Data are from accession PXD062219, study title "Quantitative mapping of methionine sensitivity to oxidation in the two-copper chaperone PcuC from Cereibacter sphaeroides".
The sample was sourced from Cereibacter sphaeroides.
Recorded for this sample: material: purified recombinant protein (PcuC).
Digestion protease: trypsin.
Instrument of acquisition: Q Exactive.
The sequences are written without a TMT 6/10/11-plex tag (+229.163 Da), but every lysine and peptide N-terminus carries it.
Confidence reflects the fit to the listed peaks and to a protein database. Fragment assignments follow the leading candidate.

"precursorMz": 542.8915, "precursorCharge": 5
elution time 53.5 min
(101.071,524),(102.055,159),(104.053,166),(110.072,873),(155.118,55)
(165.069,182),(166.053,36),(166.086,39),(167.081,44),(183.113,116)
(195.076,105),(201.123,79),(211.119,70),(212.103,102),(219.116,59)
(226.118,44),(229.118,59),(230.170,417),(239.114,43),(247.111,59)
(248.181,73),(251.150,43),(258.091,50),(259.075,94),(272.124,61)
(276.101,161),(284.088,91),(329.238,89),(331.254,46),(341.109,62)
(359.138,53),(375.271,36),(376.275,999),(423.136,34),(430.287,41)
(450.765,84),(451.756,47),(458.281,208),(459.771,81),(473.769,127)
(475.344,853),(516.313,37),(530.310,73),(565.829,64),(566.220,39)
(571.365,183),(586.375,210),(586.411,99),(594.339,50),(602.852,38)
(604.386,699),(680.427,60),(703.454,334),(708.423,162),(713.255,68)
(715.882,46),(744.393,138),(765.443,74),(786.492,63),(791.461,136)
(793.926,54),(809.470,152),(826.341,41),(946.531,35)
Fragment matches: imm Q 101.07; imm E 102.06; imm M 104.05; imm H 110.07; int(VE-CO) 201.12; int(HT-CO) 211.12; int(M(ox)V-CO) 219.12; int(VE) 229.12; whole tag 230.17; int(HT) 239.11; int(M(ox)V) 247.11; int(LH) 251.15; b1+ 329.24; y1+ 376.28; a2+ 430.29; b2+ 458.28; b6++ 473.77; y2+ 475.34; b7++ 530.31; b8++ 565.83; b3+ 571.37; y3-H2O+ 586.38; b9++ 594.34; y3+ 604.39; a4+ 680.43; y4+ 703.45; b4+ 708.42; b11++ 715.88; b12++ 744.39; y5-CH4SO+ 786.49; b5-H2O+ 791.46; b5+ 809.47; b6+ 946.53
Proposed sequence: VELHTHLAGQDGIMQ(deam)M(ox)VEVK (confidence 65%); alternatively VELHTHLAGQDGIM(ox)QMVEVK as its M+1 isotope (confidence 15%); alternatively VELHTHLAGQDGIMQM(ox)VEVK as its M+1 isotope (confidence 5%)
Source protein: Copper chaperone PCu(A)C (D1114_16400, A0AAX1UHT2)
Position in protein: 69-88
Species: Cereibacter sphaeroides
Measured neutral mass: 2709.421 Da